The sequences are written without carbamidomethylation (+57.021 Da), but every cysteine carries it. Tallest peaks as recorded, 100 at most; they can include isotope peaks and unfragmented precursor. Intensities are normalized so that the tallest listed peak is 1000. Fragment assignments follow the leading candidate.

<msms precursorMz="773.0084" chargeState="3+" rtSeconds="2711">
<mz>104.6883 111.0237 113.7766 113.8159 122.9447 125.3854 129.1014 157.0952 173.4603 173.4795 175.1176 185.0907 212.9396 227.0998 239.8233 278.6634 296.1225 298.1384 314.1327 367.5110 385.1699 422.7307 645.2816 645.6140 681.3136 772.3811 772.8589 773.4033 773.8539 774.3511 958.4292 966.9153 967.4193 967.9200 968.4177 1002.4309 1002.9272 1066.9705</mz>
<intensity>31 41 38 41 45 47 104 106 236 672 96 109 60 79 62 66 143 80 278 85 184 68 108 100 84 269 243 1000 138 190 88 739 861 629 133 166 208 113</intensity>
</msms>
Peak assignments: y1 +R 175.1176, y7++ 422.7307, y12++ 681.3136, y17++ 966.9153, y18++ +A 1002.4309, y19++ +E 1066.9705, b2 +SP 185.0907, b3 +E 314.1327, b4 +A 385.1699, b3-H2O 296.1225, a2 157.0952, PE internal 227.0998, PEA internal 298.1384, y17++ 13C 967.4193, y17++ 13C2 967.9200, y17++ 13C3 968.4177, y18++ 13C 1002.9272
First choice: SPEAPETDEADSEDARLEAER
Posterior probability: 90%
PTMs: none; Theoretical neutral mass: 2315.9990 Da; Matched intensity: 53%; Species: Labeo rohita

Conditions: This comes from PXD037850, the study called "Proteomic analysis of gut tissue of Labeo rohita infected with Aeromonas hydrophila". The sample was obtained from Labeo rohita. SDS lysis, FASP trypsin digestion, C18 tip cleanup; 1 ug peptides on Easy-nLC 1200 with Orbitrap Fusion, 120 min gradient, DDA, label-free quantification. Sample conditions: material: intestine tissue; treatment: vehicle (PBS injection); time: 48 hours post infection. The peptides result from digestion with trypsin. Instrument and fragmentation method: Orbitrap Fusion, HCD.